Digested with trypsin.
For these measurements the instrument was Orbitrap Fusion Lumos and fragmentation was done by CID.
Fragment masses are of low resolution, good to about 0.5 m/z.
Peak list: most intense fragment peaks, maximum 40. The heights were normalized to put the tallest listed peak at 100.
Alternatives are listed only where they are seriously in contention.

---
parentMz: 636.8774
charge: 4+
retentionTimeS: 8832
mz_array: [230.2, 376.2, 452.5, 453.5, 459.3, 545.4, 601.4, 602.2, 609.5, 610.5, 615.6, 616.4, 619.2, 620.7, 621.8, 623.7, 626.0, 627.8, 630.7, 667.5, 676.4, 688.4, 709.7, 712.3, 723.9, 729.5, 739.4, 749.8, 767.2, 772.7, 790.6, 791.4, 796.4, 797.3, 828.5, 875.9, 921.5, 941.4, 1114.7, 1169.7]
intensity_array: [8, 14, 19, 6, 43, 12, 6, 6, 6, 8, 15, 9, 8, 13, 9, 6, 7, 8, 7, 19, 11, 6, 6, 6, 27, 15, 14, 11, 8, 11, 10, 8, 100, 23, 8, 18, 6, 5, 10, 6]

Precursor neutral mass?
Neutral mass: 2543.480 Da; formula: (m/z − 1.00728) × 4.

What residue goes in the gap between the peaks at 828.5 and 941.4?
With a residue mass of 113.1, leucine or isoleucine (L/I) matches the gap of 112.9.

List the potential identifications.
(tmt)-VTDAIVLLDREQGGK(tmt)DK(tmt)
Assignment confidence: 99%

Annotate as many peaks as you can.
y1 = 376.2, y7(2+) = 610.5, y8(2+) = 688.4, y8(3+) = 459.3, y14(3+) = 667.5, y16(3+) = 739.4, b3 = 545.4, b5 = 729.5, b6 = 828.5, b7 = 941.4, b9 = 1169.7, b16(3+) = 723.9

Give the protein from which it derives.
Uridine 5'-monophosphate synthase (Umps, A0ABK0M2N2), residues 146 to 162.

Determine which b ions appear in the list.
b3, b5, b6, b7, b9 and b16.